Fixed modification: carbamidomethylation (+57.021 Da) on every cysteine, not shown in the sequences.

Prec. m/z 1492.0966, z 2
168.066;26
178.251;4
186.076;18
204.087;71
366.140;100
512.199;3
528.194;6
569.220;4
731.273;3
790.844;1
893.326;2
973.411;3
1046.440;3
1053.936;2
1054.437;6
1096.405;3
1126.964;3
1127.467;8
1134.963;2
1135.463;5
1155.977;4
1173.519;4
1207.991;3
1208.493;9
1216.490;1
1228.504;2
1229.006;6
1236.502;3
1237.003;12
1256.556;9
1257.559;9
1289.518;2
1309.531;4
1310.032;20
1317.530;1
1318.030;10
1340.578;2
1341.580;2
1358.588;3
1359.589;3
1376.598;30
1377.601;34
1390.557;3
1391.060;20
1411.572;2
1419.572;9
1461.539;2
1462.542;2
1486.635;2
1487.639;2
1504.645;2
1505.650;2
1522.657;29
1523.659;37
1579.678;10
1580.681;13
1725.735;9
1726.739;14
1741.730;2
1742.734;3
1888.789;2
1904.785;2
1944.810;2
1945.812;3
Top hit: unknown

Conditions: Organism(s): Homo sapiens. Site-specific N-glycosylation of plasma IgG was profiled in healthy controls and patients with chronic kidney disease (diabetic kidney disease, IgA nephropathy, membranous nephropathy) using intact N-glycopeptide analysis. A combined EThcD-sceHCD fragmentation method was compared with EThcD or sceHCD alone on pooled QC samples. Digestion of the proteins employed trypsin. The fragmentation method was HCD, and the measurements were made on Orbitrap Fusion Lumos.